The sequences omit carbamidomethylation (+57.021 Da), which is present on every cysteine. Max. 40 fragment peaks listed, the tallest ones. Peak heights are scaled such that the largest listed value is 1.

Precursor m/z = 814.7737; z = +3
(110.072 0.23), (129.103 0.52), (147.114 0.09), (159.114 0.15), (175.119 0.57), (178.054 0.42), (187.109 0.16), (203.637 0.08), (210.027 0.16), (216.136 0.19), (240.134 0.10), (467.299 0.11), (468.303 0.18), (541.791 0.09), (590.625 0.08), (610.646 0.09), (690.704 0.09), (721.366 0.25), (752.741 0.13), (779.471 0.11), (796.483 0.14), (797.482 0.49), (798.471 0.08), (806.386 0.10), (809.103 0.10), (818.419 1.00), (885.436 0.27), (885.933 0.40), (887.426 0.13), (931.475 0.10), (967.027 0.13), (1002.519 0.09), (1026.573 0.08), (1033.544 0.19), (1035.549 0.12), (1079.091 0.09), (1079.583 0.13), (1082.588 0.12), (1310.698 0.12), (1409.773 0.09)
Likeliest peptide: SVVSHSLTTLGVEVSKPPPQHDK
Estimated confidence: 90%
Next best: none in contention
Organism: Mus musculus
Observed mass: 2441.299 Da
Fragment matches: 147.114 (y1), 721.366 (y6), 818.419 (y7), 1033.544 (y9), 967.027 (y18++), 1035.549 (y19++), 752.741 (y21+++), 187.109 (b2), 1082.588 (b11), 541.791 (b11++), 1310.698 (b13), 1409.773 (b14), 129.103 (y1-H2O), 159.114 (a2), 809.103 (parent-NH3+++), 110.072 (immonium H)

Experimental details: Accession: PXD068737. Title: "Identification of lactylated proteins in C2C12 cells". Material from Mus musculus was analysed. Conditions of this sample: strain: C2C12; material: cells; treatment: lactate; dose: 50 mM; extract: anti-lactyl-lysine immunoprecipitation. Proteins were proteolysed with trypsin. Fragmentation was carried out by HCD, with Orbitrap Exploris 480 as the instrument.